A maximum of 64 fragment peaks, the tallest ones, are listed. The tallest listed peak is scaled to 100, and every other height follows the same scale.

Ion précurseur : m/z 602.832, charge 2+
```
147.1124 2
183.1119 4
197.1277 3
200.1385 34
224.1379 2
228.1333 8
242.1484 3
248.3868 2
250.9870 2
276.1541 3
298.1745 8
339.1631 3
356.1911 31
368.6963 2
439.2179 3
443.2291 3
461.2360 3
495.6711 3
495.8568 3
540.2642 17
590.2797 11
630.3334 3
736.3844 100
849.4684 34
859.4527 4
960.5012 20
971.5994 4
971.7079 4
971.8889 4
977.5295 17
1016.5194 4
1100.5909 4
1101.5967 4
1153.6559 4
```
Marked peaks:
147.1124: y(1) +K
276.1541: y(2) +E
439.2179: y(3) +Y
540.2642: y(4) +T
736.3844: y(6) +PV
368.6963: y(6)²⁺
849.4684: y(7) +I
977.5295: y(8) +Q
228.1333: b(2) +NL
356.1911: b(3) +Q
960.5012: y(8)-NH3
339.1631: b(3)-NH3
200.1385: a(2)
197.1277: internal-PV
242.1484: internal-LQ
298.1745: internal-PVT
461.2360: internal-PVTY
590.2797: internal-PVTYE
Call: NLQIPVTYEK
Certainty: confident
Theoretical neutral mass: 1203.6499 Da; Matched intensity: 85%; Backbone bonds with an ion: 7 of 9; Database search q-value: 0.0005; Source protein: Ubiquitin-like 1-activating enzyme E1A (SS50377_16749, V6LGR4); Taxon: Spironucleus salmonicida; Order not fixed by the main ion series: N1-L2, P5-V6

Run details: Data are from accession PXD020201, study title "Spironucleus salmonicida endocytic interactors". The origin of the sample is Spironucleus salmonicida. Native anti-HA co-immunoprecipitation from wild-type and HA-CHC transgenic S. salmonicida trophozoites without cross-linking; SDS-PAGE, Instant blue staining, in-gel trypsin digestion; label-free LC-MS/MS on Orbitrap Fusion Lumos; Scaffold spectral-count filtering. For digestion, trypsin was used. Acquisition was done on Orbitrap Fusion Lumos.